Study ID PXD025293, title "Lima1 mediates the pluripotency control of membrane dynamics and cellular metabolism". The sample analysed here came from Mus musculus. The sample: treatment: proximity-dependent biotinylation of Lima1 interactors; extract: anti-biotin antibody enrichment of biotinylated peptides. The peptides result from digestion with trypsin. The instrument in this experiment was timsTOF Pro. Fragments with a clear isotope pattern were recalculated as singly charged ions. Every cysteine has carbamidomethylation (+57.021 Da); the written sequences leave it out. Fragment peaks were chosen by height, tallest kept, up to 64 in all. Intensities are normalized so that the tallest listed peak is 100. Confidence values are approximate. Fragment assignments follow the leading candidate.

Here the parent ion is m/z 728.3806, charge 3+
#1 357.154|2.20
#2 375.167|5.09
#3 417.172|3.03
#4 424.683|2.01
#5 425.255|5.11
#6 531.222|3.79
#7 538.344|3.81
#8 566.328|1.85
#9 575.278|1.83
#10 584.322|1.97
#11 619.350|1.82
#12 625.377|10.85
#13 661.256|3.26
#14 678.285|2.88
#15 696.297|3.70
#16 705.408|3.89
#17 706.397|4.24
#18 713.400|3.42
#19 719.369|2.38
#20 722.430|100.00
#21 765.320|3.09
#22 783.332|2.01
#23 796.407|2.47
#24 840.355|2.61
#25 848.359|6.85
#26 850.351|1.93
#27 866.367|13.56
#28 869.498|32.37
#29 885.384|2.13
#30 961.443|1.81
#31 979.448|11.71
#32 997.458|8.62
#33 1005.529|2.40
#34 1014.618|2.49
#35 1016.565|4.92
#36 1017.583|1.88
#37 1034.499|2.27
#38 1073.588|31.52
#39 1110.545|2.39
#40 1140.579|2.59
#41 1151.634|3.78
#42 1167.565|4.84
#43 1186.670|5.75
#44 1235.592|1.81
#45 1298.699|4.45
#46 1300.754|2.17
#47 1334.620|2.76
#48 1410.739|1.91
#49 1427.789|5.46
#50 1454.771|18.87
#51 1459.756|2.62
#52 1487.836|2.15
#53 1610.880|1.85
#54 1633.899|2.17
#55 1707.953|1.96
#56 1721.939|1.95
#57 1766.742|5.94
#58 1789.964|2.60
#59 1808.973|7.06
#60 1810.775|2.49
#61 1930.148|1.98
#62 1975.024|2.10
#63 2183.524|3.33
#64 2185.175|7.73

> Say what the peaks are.
538.344 y4
625.377 y5
722.430 y6
869.498 y7
1016.565 y8
1073.588 y9
1186.670 y10
1487.836 y13
1721.939 y15
1808.973 y16
375.167 b3
696.297 b6
783.332 b7
997.458 b9
1110.545 b10
1167.565 b11
705.408 y6-NH3
357.154 b3-H2O
531.222 b5-H2O
678.285 b6-H2O
765.320 b7-H2O
866.367 b8-H2O
979.448 b9-H2O

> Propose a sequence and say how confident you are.
NPYSSFSTLLGFFPSIIHR
Conf.: 0.98